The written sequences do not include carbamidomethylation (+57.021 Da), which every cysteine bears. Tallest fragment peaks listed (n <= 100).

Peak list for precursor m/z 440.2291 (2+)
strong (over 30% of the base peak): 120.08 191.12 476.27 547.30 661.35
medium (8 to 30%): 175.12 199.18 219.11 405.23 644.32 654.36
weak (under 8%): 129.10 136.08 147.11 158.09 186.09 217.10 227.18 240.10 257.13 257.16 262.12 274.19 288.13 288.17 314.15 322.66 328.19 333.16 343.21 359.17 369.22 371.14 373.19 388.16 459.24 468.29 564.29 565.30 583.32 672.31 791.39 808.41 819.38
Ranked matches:
1. AFNAAMVR	0.99
Modifications: none | Precursor mass error: +0.4 ppm | Intensity explained: 84% | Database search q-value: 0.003 | Species: Trichoplusia ni
Ion assignments: y1 +R = 175.12, y2 +V = 274.19, y3 +M = 405.23, y4 +A = 476.27, y5 +A = 547.30, y6 +N = 661.35, y7 +F = 808.41, b2 +AF = 219.11, b3 +N = 333.16, y1-NH3 = 158.09, y2-NH3 = 257.16, y4-NH3 = 459.24, y6-NH3 = 644.32, y6-NH3(2+) = 322.66, y7-NH3 = 791.39, a2 = 191.12, int(NA) = 186.09, int(FN) = 262.12, int(AAMV) = 373.19, imm F = 120.08

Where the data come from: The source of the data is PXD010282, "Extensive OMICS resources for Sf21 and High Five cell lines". The study's record names Spodoptera frugiperda and Trichoplusia ni. Proteolysis: trypsin. Fragments with a clear isotope pattern were recalculated as singly charged ions.